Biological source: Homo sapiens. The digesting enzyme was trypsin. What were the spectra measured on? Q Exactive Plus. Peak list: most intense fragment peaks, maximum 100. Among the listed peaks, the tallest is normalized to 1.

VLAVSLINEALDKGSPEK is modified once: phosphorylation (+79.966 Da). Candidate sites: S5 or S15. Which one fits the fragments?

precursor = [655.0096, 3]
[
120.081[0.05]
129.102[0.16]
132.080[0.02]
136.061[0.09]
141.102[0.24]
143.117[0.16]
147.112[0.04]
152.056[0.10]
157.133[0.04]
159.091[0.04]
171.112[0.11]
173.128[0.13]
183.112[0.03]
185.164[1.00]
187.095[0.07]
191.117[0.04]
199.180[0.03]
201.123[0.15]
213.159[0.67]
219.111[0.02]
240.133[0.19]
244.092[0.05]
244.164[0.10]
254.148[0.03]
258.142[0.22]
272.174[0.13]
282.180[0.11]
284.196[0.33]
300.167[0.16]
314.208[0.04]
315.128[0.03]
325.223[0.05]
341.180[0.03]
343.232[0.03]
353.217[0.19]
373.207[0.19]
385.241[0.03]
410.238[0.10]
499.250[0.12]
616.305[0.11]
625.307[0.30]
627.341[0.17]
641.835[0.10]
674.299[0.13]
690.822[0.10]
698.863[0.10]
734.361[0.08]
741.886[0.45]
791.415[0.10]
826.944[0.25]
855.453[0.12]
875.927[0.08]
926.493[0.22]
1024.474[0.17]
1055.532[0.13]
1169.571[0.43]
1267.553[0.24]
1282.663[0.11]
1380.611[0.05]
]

Site assignment: S15 (VLAVSLINEALDKGS(+79.97)PEK). Compatible with y12 2+ at 690.822, y9 at 1024.474 and y11 at 1267.553: S15. Not compatible: S5.

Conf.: confident
Ion assignments:
| m/z | ion |
|---|---|
| 147.112 | y1 |
| 373.207 | y3 |
| 1024.474 | y9 |
| 1267.553 | y11 |
| 690.822 | y12 2+ |
| 875.927 | y16 2+ |
| 213.159 | b2 |
| 284.196 | b3 |
| 129.102 | y1-H2O |
| 258.142 | y2-H2O |
| 499.250 | y5-H3PO4 |
| 627.341 | y6-H3PO4 |
| 855.453 | y8-H3PO4 |
| 926.493 | y9-H3PO4 |
| 1055.532 | y10-H3PO4 |
| 1169.571 | y11-H3PO4 |
| 1282.663 | y12-H3PO4 |
| 641.835 | y12-H3PO4 2+ |
| 741.886 | y14-H3PO4 2+ |
| 826.944 | y16-H3PO4 2+ |
| 185.164 | a2 |
| 143.117 | AV-CO internal |
| 171.112 | AV internal |
| 173.128 | SL-CO internal |
| 183.112 | SL-H2O internal |
| 201.123 | SL internal |
| 244.092 | NE internal |
| 314.208 | SLI internal |
| 315.128 | NEA internal |